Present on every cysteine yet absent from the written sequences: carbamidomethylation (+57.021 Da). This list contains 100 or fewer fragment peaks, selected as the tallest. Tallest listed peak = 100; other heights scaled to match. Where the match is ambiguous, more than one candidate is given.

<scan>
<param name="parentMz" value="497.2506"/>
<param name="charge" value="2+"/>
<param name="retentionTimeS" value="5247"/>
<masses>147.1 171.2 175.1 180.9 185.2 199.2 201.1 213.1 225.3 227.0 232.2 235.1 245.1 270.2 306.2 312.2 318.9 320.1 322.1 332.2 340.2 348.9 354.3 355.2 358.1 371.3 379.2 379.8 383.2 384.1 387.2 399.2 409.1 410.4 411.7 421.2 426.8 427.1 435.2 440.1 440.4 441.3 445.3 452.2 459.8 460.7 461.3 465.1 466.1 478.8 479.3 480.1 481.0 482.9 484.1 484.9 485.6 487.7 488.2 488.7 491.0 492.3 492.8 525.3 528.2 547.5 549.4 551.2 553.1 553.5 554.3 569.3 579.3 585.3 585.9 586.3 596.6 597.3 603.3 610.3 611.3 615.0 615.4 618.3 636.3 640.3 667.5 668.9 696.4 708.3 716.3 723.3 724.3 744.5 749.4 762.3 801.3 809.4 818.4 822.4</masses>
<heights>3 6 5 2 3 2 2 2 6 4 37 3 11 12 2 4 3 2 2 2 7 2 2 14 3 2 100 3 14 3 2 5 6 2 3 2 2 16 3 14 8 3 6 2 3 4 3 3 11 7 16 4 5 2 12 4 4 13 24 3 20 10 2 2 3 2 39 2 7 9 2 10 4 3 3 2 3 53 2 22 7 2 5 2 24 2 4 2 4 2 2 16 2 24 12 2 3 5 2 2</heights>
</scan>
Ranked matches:
  EDLSGLFGR [confident, 99%]
Mods: none; Precursor error: -6.1 ppm; Cleavages seen: 7 of 8; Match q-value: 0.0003; From protein: Uncharacterized protein (AB1Y20_017229, A0AB34I8D4); Position in protein: 250-258; Taxon: Prymnesium parvum; Precursor neutral mass: 992.487 Da
Matched peaks:
- 379.2: y3
- 597.3: b6-18
- 549.4: y5
- 232.2: y2
- 636.3: y6
- 488.2: precursor-18(2+)
- 744.5: b7-18
- 427.1: b4-18
- 484.1: b5-18
- 749.4: y7
- 245.1: b2
- 492.3: y4
- 340.2: b3-18
- 445.3: b4
- 175.1: y1
- 227.0: b2-18
- 358.1: b3
- 762.3: b7

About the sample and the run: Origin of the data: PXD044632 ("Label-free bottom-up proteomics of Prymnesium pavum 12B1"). Sample from Prymnesium parvum. Recorded for this sample: strain: 12B1; material: lyophilized cell pellet; extract: tryptic peptides (urea/SDS lysate). The peptides come from proteins digested with trypsin. The mass spectrometer used was Orbitrap Fusion, with CID as the fragmentation method. Fragment tolerance: 0.5 m/z.